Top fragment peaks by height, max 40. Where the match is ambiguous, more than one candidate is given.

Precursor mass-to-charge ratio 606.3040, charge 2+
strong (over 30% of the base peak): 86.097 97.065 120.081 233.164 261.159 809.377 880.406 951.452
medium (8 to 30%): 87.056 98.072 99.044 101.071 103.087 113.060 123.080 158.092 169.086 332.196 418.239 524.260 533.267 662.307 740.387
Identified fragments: y4 at 418.239; y5 +D at 533.267; y6 +E at 662.307; y7 +F at 809.377; y8 +A at 880.406; y9 +A at 951.452; b2 +FL at 261.159; b3 +A at 332.196; y1-NH3 at 158.092; y10-NH3 2+ at 524.260; a2 at 233.164; immonium L/I at 86.097; immonium F at 120.081
Match: FLAAFEDAATR (high)
Mass error: -4.0 ppm | Backbone bonds with an ion: 6 of 10 | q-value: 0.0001 | Protein match: Uncharacterized protein (CHLRE_04g213050v5, A0A2K3DTX5) | Position in protein: 52-62 | Order not shown by the fragments: F1-L2, A8-R11

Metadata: The analysed material came from Chlamydomonas reinhardtii. Enzymatic digestion was performed using trypsin. The instrument used was Orbitrap Fusion.